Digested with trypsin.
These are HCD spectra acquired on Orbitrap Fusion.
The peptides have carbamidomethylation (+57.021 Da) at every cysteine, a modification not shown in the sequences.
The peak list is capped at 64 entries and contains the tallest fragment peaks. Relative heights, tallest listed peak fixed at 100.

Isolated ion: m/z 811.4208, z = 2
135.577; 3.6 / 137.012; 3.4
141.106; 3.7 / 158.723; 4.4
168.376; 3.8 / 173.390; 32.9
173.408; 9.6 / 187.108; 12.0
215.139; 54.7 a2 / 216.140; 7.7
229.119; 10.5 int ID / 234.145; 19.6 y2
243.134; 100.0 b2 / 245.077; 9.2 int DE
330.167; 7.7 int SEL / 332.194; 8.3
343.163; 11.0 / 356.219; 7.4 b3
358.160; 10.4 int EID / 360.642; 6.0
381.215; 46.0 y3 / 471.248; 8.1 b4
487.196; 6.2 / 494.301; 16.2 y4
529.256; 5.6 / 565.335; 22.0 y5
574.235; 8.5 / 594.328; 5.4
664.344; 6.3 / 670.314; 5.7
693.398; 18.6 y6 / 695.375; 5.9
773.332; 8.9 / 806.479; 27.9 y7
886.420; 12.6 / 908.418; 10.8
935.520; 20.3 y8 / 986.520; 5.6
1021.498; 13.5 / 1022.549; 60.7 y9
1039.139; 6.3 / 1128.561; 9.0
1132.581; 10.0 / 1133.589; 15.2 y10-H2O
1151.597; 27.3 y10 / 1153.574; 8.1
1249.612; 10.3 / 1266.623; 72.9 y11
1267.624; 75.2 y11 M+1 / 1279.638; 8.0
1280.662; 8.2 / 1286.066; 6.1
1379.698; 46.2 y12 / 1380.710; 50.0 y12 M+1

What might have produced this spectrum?
- LEIDESELQAIFSK 0.99